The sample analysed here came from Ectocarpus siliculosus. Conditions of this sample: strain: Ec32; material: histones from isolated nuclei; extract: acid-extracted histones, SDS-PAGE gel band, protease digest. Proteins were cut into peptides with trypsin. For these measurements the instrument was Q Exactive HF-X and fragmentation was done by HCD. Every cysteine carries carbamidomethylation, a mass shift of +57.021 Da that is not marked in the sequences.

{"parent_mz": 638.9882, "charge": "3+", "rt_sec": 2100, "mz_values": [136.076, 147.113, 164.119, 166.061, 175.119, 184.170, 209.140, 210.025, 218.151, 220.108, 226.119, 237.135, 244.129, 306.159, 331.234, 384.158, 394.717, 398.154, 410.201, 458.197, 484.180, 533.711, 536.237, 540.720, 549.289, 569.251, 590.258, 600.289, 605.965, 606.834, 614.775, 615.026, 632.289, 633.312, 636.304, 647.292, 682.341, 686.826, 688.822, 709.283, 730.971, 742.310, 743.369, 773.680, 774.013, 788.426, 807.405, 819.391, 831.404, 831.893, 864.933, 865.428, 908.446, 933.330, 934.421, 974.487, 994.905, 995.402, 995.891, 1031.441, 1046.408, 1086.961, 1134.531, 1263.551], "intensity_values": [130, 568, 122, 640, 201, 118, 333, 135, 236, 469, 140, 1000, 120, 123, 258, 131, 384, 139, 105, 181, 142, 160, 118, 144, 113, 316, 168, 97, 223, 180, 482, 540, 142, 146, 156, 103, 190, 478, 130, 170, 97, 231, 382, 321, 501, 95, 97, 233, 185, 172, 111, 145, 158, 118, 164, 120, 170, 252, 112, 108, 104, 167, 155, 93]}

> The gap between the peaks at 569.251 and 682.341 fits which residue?
The peaks are 113.090 apart, matching leucine or isoleucine (L/I) with residue mass 113.084.

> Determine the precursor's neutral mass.
Evaluating 3 × (m/z − 1.00728) gives 1913.943 Da.

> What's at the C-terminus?
Arginine, symbol R.

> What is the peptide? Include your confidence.
VSDKITSLHDHIYACR
Certainty: 99%

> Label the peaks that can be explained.
136.08 -> imm. Y; 175.12 -> y1; 410.20 -> y6²⁺; 569.25 -> y4; 605.97 -> y15³⁺; 633.31 -> prec-NH3³⁺; 636.30 -> y10²⁺; 682.34 -> y5; 686.83 -> y11²⁺; 743.37 -> y12²⁺; 819.39 -> y6; 864.93 -> y14²⁺; 865.43 -> y14²⁺ 13C; 908.45 -> y15²⁺; 934.42 -> y7